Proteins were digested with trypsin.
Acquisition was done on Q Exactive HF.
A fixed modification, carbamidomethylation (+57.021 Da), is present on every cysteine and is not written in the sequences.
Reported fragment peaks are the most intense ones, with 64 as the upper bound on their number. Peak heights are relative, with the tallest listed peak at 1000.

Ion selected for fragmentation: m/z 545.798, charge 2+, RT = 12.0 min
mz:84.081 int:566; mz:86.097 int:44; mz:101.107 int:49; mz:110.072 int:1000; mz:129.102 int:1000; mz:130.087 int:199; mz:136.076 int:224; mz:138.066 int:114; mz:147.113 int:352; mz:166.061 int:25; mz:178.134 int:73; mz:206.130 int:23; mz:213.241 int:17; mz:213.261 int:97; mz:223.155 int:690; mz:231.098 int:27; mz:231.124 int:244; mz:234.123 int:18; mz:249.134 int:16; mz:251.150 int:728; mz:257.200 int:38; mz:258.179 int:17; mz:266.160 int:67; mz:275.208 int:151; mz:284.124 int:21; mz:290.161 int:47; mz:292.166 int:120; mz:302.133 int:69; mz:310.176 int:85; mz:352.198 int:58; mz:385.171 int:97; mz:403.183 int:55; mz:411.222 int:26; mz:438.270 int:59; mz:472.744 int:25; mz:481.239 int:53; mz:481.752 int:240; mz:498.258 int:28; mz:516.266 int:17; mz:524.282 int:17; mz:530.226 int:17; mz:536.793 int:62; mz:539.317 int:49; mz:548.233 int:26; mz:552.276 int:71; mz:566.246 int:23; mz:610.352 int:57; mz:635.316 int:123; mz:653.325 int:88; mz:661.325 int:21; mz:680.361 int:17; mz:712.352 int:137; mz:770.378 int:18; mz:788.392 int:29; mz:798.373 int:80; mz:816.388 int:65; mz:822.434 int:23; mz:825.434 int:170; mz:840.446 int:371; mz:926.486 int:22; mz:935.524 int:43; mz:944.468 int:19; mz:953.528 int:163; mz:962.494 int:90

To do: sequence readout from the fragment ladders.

The precursor at m/z 545.798 with charge 2+ has a neutral mass of 1089.581 Da.

y-ion ladder, read starting at the C-terminus, from H2O plus a proton (19.018):
y1 147.113: +128.095 = K
y2 275.208: +128.095 = K
y3 438.270: +163.062 = Y
y4 539.317: +101.047 = T
y5 610.352: +71.035 = A
y7 840.446: +230.094 = a gap consistent with E + T, or M + V
y8 953.528: +113.082 = L/I
Last y ion to whole peptide (MH+): 137.06 = H

In the b series, reading runs from the N-terminus and begins at a proton (1.007):
b2 251.150: +250.143 = a gap consistent with H + L/I
b3 352.198: +101.048 = T
b4 481.239: +129.041 = E
b5 552.276: +71.037 = A
b6 653.325: +101.049 = T
b7 816.388: +163.063 = Y
End of the b ladder to MH+ - H2O: 256.19 = a mass that would fit K + K

So the match is HLTEATYKK, and its mass works out to 1089.582 Da. The mass differences alone cannot distinguish L from I.

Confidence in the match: 99%
Explained peaks: imm. K-NH3 at 84.081; imm. L/I at 86.097; imm. K at 101.107; imm. H at 110.072; y1-H2O at 129.102; y1-NH3 at 130.087; imm. Y at 136.076; y1 at 147.113; a2 at 223.155; int(TE) at 231.098; b2 at 251.150; y2-NH3 at 258.179; y2 at 275.208; int(TEA-H2O) at 284.124; int(YK) at 292.166; int(TEA) at 302.133; b3 at 352.198; int(TEAT) at 403.183; y3 at 438.270; b8++ at 472.744; b4 at 481.239; a5 at 524.282; precursor-H2O++ at 536.793; y4 at 539.317; b5 at 552.276; y5 at 610.352; b6-H2O at 635.316; b6 at 653.325; a7 at 788.392; b7-H2O at 798.373; b7 at 816.388; y7-H2O at 822.434; y7 at 840.446; y8-H2O at 935.524; y8 at 953.528